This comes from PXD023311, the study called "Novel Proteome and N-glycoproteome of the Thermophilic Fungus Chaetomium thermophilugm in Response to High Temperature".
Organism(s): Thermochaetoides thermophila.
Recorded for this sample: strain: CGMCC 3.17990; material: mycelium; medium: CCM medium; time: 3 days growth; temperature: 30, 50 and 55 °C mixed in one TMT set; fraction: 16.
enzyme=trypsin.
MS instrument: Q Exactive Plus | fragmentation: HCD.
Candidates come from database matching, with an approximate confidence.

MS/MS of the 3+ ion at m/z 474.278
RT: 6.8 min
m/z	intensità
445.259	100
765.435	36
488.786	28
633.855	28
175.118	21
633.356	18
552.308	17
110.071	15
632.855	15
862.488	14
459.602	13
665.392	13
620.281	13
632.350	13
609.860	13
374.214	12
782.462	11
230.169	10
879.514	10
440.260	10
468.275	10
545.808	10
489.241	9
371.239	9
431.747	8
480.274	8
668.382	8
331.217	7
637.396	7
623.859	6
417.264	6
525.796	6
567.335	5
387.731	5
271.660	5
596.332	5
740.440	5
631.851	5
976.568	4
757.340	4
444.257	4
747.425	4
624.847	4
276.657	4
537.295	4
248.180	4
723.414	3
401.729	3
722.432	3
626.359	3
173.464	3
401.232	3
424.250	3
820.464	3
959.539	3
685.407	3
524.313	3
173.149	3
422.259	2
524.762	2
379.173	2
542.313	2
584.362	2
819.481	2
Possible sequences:
* (tmt)-TNPPPTGRPVR - 0.99
Molecular formula: C59[13C]4H106N19[15N]O17 | Monoisotopic mass: 1419.8149 Da | Bonds covered: 8 of 10 | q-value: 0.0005 | Source protein: choline-phosphate cytidylyltransferase (CTHT_0045960, G0S9I0) | Organism: Chaetomium thermophilum | Observed mass: 1419.812 Da
Fragment annotation:
175.118 → y1
230.169 → cleaved tag
331.217 → b1
371.239 → y3
417.264 → a2
431.747 → y8-NH3²⁺
440.260 → y8²⁺
445.259 → b2
468.275 → precursor-H2O³⁺
480.274 → y9-NH3²⁺
488.786 → y9²⁺
525.796 → b8²⁺
537.295 → y10-NH3²⁺
542.313 → b3
545.808 → y10²⁺
567.335 → y5-NH3
584.362 → y5
623.859 → b10²⁺
668.382 → y6-NH3
685.407 → y6
765.435 → y7-NH3
782.462 → y7
862.488 → y8-NH3
879.514 → y8
959.539 → y9-NH3
976.568 → y9